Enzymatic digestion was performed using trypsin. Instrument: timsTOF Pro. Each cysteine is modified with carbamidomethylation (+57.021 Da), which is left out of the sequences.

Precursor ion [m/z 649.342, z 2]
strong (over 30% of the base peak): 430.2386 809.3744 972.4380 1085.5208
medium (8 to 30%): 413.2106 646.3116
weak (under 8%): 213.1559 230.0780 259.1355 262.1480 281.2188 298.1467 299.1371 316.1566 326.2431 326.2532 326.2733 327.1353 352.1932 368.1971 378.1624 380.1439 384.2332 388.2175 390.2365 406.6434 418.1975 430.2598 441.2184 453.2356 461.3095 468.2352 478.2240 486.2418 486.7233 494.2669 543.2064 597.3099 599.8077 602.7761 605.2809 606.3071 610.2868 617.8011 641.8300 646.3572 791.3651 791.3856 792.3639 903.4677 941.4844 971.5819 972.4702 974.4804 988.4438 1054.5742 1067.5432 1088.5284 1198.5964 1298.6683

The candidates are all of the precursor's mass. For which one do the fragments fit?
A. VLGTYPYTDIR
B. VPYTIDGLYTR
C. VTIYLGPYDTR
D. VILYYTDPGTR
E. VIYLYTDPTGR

It is D, VILYYTDPGTR. How many b and y ions does each candidate match? 4 for A, 2 for B, 2 for C, 10 for D and 7 for E.

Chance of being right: 99%
Interpreted peaks:
213.16,b(2)
259.14,y(2)-NH3
316.16,y(3)-NH3
326.24,b(3)
380.14,YTD internal
390.24,ILY internal
413.21,y(4)-NH3
430.24,y(4)
486.72,y(8)²⁺
543.21,YYTD internal
599.81,y(10)²⁺
646.31,y(6)
791.37,y(7)-H2O
809.37,y(7)
972.44,y(8)
1085.52,y(9)
1198.60,y(10)